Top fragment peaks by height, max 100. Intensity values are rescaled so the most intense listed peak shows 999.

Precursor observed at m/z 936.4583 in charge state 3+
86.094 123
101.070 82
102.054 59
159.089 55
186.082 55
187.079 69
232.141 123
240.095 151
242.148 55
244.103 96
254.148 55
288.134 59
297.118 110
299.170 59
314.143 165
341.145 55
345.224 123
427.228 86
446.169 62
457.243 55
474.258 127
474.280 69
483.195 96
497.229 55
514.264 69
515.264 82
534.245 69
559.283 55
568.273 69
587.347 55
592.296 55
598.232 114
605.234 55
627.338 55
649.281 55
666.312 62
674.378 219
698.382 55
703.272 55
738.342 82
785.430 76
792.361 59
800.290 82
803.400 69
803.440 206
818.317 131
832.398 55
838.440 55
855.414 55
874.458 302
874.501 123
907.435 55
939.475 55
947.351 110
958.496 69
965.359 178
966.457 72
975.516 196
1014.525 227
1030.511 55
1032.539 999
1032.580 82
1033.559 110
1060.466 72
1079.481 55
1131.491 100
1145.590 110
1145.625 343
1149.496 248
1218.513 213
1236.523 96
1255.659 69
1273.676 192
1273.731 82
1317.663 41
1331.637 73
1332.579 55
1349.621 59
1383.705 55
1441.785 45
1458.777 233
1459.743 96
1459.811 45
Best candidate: EGAGWDSDFLASIGQQLGTAESLELGR
Confidence: 99%
Modifications: none | Molecular formula: C121H187N33O44 | Bonds covered: 15 of 26 | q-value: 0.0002 | Source protein: Putative acyl-CoA dehydrogenase AidB (aidB, P33224) | Taxon: Escherichia coli
Assigned peaks:
86.094 immonium L/I
102.054 a_1
159.089 immonium W
232.141 y_2
240.095 b_3-H2O
297.118 b_4-H2O
299.170 internal IGQ
345.224 y_3
446.169 internal GWDS
457.243 y_4-NH3
483.195 b_5-H2O
587.347 y_5
598.232 b_6-H2O
674.378 y_6
703.272 b_7
785.430 y_7-H2O
800.290 b_8-H2O
803.440 y_7
874.458 y_8
947.351 b_9-H2O
958.496 y_9-NH3
965.359 b_9
975.516 y_9
1014.525 y_10-H2O
1032.539 y_10
1131.491 b_11-H2O
1145.590 y_22-NH3++
1145.625 y_11
1149.496 b_11
1218.513 b_12-H2O
1236.523 b_12
1255.659 y_12-H2O
1273.676 y_12
1349.621 b_13
1383.705 y_13-H2O
1458.777 y_14

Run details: Organism: Escherichia coli. Conditions of this sample: extract: phosphopeptide enrichment. Proteins were subjected to digestion with trypsin. For these measurements the instrument was TripleTOF 5600.